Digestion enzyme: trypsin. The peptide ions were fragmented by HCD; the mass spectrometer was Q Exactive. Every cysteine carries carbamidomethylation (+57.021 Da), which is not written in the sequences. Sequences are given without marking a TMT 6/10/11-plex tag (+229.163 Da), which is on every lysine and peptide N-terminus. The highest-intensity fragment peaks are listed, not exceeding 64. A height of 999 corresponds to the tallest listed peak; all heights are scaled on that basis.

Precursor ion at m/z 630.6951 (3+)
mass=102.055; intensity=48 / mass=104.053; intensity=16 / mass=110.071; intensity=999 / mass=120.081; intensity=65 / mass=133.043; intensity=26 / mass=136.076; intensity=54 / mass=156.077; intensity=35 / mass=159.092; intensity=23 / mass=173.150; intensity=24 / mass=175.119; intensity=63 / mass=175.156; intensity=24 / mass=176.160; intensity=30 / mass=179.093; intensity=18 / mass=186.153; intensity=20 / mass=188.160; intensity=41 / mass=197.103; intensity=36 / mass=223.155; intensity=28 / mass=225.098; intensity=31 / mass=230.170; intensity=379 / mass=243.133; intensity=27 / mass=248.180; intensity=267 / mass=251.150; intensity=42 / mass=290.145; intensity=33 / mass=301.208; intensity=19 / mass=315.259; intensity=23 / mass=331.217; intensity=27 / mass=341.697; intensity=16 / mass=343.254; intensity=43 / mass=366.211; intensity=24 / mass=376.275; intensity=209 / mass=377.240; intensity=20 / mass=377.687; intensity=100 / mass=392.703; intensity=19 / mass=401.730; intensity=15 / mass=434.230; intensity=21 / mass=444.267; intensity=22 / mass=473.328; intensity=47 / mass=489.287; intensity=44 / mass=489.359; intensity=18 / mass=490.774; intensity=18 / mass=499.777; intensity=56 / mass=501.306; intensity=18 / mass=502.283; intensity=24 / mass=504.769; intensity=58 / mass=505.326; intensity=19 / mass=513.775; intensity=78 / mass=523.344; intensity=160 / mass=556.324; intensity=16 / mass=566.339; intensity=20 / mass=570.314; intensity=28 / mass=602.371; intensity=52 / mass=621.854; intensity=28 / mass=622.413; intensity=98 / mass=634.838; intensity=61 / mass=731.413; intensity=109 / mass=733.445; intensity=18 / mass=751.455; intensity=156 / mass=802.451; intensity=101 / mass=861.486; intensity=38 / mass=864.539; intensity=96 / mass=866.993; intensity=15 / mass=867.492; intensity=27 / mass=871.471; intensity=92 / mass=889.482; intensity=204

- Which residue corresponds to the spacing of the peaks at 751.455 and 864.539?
  They sit 113.084 apart, and that matches leucine or isoleucine (L/I) (residue mass 113.084).

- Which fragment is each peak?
  376.275 -> y1, 523.344 -> y2, 622.413 -> y3, 751.455 -> y4, 864.539 -> y5, 501.306 -> y6^2+, 331.217 -> b1, 489.287 -> b3, 602.371 -> b4, 731.413 -> b5, 802.451 -> b6, 889.482 -> b7, 513.775 -> b8^2+, 570.314 -> b9^2+, 634.838 -> b10^2+, 733.445 -> y4-H2O, 871.471 -> b7-H2O, 504.769 -> b8-H2O^2+, 861.486 -> a7, 197.103 -> int. SH-CO, 223.155 -> int. HL-CO, 225.098 -> int. SH, 243.133 -> int. LE, 251.150 -> int. HL, 102.055 -> E immonium, 110.071 -> H immonium, 120.081 -> F immonium, 230.170 -> cleaved tag

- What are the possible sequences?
  TGTLEASHLEVFK - 0.99

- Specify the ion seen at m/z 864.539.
  The signal at m/z 864.539 is annotated y5: the last 5 residues (LEVFK), charge 1+.

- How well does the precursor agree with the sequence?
  That is an error of -1.6 ppm, since the calculated m/z is 630.6961.

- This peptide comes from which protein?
  Apolipoprotein M (LOC106096596, A0A669B3C8), residues 150 to 162.

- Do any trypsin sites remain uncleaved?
  None were missed.